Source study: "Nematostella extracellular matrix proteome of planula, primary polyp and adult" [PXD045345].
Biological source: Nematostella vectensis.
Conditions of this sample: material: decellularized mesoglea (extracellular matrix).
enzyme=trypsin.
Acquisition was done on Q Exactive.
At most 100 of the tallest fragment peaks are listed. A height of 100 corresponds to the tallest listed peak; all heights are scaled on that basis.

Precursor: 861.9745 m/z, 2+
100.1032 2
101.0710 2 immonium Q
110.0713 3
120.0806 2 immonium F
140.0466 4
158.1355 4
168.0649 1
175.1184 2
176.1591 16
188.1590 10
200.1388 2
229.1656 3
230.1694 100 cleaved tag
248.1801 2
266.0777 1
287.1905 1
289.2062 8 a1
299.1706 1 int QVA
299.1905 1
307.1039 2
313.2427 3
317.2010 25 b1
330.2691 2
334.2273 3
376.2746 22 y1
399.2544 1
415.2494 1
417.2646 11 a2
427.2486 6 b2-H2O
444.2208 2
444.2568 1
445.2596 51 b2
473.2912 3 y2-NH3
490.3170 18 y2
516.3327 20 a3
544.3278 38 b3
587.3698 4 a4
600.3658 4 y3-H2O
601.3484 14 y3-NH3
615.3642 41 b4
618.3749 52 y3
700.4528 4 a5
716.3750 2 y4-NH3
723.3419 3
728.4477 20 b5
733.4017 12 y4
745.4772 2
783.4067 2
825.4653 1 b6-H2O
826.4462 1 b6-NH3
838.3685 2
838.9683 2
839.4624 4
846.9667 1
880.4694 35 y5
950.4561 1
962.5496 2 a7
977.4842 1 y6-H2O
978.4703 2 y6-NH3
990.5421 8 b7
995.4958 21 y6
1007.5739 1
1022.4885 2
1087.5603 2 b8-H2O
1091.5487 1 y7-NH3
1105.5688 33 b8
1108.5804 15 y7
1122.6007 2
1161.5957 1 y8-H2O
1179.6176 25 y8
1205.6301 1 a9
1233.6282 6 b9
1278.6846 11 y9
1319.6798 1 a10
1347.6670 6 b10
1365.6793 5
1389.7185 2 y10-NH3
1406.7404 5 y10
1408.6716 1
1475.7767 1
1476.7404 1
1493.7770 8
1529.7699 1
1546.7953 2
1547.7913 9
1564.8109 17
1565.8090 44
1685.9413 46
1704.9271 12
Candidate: [TMT6plex]-SQVALDFDQNK[TMT6plex] (confidence 0.99)
Formula: C70[13C]8H125N17[15N]2O24
Calculated mass: 1721.9354 Da
Error: -0.5 ppm
Matched intensity: 73%
Bonds covered: 10 of 10
From protein: VWFA domain-containing protein (NEMVEDRAFT_v1g207953, A7S7E3)
Residues: 2259-2269
Species: Nematostella vectensis
Precursor neutral mass: 1721.934 Da